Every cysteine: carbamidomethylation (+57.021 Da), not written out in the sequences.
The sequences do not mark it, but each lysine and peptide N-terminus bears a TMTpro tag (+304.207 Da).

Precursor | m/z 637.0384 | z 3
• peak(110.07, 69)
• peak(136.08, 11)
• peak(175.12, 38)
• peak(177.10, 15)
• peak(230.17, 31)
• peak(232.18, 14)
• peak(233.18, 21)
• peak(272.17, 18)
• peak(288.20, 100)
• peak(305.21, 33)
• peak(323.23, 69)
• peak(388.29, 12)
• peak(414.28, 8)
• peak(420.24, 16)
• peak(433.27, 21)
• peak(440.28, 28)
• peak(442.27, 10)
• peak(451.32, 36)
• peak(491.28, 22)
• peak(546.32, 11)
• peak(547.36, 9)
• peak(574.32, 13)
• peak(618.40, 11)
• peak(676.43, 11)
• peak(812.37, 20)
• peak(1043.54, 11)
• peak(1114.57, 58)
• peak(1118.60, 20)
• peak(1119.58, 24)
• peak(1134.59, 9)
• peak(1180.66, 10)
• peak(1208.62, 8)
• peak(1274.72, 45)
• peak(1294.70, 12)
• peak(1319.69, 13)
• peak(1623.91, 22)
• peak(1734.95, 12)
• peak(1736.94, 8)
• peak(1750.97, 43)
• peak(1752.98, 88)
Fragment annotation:
- 175.12: y1
- 288.20: y2
- 433.27: b1
- 1734.95: b10
- 1274.72: y8-H2O
- 305.21: intact tag
Leading candidate: QLAAEQEKDIR [0.90]
Mods: only the fixed ones | Chemical formula: C70[13C]14H143N19[15N]4O26 | Error: +0.4 ppm | Matched intensity: 24% | Bonds covered: 3 of 10 | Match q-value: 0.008 | Protein's organism: Rattus norvegicus

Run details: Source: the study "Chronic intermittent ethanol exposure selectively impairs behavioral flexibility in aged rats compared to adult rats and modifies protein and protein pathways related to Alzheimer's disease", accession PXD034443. The sample material stems from Rattus norvegicus. Recorded for this sample: material: hippocampus; time: aged (70 weeks old at start); tmt mix: ethanol gavage and water gavage rats; fraction: 21. The proteins had been digested by trypsin. Recorded on Q Exactive HF.